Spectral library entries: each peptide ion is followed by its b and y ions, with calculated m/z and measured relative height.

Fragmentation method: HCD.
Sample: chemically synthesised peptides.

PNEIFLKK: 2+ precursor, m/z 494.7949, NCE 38
147.113 629 y1
212.103 739 b2
275.208 599 y2
341.146 999 b3
388.292 240 y3
389.247 50 y6(2+)
454.230 270 b4
535.360 330 y4
601.298 100 b5
648.444 150 y5
777.487 130 y6
891.530 260 y7

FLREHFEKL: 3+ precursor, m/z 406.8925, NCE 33
132.102 363 y1
260.197 522 y2
261.160 45 b2
337.187 45 y5(2+)
342.185 704 b5(2+)
389.239 114 y3
415.719 386 b6(2+)
417.261 272 b3
479.759 250 y7(2+)
480.240 454 b7(2+)
536.308 659 y4
544.288 91 b8(2+)
546.303 227 b4
683.362 999 b5
830.431 182 b6
959.473 204 b7

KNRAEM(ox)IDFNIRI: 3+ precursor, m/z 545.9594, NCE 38
132.102 30 y1
288.203 170 y2
300.167 130 b5(2+)
331.703 20 y5(2+)
373.684 190 b6(2+)
399.246 40 b3
401.287 170 y3
430.226 30 b7(2+)
470.283 50 b4
487.740 110 b8(2+)
515.330 410 y4
519.276 60 y8(2+)
561.274 20 b9(2+)
599.326 220 b5
662.398 989 y5
697.366 20 y11(2+)
746.361 140 b6
754.388 140 y12(2+)
777.425 999 y6
890.509 200 y7

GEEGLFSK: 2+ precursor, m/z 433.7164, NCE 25
147.113 50 y1
187.071 609 b2
234.145 210 y2
316.114 30 b3
373.135 10 b4
381.213 210 y3
405.206 20 y7(2+)
494.297 50 y4
551.319 490 y5
680.361 999 y6

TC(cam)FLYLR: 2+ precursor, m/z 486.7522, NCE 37
175.119 380 y1
262.086 250 b2
288.203 130 y2
409.154 30 b3
451.266 340 y3
564.350 490 y4
711.419 999 y5
871.449 150 y6

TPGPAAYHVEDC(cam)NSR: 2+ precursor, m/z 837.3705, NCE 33
175.119 60 y1
199.108 140 b2
256.129 40 b3
508.714 220 y8(2+)
536.225 500 y4
590.246 150 y9(2+)
625.765 110 y10(2+)
651.252 220 y5
658.320 50 b7
661.283 30 y11(2+)
709.810 609 y12(2+)
738.320 999 y13(2+)
780.294 480 y6
786.847 629 y14(2+)
795.378 50 b8
879.362 619 y7
1016.421 979 y8
1138.516 40 b11
1179.485 609 y9
1250.522 270 y10
1418.612 140 y12
1475.633 250 y13

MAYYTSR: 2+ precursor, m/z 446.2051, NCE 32
175.119 200 y1
203.085 310 b2
262.151 50 y2
345.166 10 y5(2+)
363.199 330 y3
366.148 60 b3
526.262 589 y4
689.325 999 y5
760.362 699 y6

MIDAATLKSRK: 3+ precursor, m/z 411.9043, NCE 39
147.113 80 y1
245.132 60 b2
259.674 60 y4(2+)
303.214 70 y2
316.216 120 y5(2+)
360.159 50 b3
366.740 250 y6(2+)
390.246 999 y3
402.259 220 y7(2+)
422.733 20 b8(2+)
437.777 150 y8(2+)
495.291 150 y9(2+)
518.341 909 y4
551.833 20 y10(2+)
631.425 549 y5
732.473 539 y6
803.510 290 y7
844.460 20 b8
874.547 150 y8
989.574 160 y9